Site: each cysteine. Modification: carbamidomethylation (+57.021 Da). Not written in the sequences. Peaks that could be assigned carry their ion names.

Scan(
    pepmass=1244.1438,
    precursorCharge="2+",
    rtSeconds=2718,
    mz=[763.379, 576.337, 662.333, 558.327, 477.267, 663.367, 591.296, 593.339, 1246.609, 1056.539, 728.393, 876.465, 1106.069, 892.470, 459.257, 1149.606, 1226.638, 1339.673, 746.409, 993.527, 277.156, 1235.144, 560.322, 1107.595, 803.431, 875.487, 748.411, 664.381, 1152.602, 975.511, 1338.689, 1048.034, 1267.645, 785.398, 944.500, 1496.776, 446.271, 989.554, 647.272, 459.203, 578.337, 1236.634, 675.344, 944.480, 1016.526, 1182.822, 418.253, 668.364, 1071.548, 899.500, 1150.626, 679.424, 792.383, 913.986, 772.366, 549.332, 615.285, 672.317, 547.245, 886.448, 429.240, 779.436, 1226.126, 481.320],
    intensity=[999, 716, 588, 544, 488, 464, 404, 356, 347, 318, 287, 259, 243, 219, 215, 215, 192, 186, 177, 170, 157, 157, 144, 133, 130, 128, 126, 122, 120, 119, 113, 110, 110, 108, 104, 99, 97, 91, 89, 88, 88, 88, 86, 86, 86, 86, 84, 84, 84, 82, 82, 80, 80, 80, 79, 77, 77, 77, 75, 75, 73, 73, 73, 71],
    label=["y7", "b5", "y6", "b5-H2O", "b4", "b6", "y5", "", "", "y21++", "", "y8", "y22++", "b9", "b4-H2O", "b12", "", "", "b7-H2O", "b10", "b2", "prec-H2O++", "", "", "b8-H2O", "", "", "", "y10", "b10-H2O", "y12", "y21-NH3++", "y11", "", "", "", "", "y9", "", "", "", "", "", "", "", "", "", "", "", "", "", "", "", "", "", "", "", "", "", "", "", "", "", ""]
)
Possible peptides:
  YIVTVSTGATGVADYLLTADDITK 99%
Elemental formula: C111H179N25O39; Mass error: -2.5 ppm; Intensity explained: 61%; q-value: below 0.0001; Observed mass: 2486.273 Da; Order taken from the database: Y1-I2, T7-A9, G11-V12, D20-K24

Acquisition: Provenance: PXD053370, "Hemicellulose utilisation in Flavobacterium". Material from Flavobacterium sp. F52 was analysed. Whole-cell proteomics of Flavobacterium strains grown on xyloglucan versus glucose as sole carbon source to identify the machinery for xyloglucan utilisation. Triplicate cultures were compared by label-free quantification, revealing an induced polysaccharide utilisation locus (XyGUL). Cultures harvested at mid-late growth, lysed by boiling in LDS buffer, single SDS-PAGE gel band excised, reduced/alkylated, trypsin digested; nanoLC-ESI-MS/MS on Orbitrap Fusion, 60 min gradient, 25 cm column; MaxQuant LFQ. The sample: strain: DSM2064 (UW101); material: whole cells; medium: minimal A medium with xyloglucan. The protease used was trypsin. Spectra were acquired on Orbitrap Fusion.